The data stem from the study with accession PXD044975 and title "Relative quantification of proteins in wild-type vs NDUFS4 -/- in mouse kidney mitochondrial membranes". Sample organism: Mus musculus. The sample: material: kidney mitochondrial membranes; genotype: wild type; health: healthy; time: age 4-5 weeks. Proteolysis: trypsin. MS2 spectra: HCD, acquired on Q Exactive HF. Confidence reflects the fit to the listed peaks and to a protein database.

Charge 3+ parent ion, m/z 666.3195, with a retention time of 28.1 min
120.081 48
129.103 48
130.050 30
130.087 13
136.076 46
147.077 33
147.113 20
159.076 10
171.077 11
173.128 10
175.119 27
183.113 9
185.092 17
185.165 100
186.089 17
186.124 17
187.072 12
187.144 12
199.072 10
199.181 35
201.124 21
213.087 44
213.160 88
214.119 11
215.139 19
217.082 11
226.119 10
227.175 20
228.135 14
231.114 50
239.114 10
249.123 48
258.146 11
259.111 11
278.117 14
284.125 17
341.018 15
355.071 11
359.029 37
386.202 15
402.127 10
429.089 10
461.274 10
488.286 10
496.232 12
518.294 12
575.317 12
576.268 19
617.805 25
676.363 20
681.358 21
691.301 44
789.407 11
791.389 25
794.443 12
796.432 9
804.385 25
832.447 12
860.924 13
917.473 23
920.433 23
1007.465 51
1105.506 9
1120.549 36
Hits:
1. EFSTETHEELLYNKEK (prob. 90%)
Modifications: none
Elemental formula: C88H133N21O32
Monoisotopic mass: 1995.9426 Da
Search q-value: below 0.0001
From protein: NADH dehydrogenase [ubiquinone] iron-sulfur protein 8, mitochondrial (Ndufs8, Q8K3J1)
Location: 174-189
Measured neutral mass: 1995.937 Da
Specificity: one end was not made by the enzyme
Annotated peaks: Imm-F (120.081), y1-H2O (129.103), y1-NH3 (130.087), Imm-Y (136.076), y1 (147.113), a2 (249.123), y2-H2O (258.146), b2-H2O (259.111), y4 (518.294), y5 (681.358), y6 (794.443), y14++ (860.924)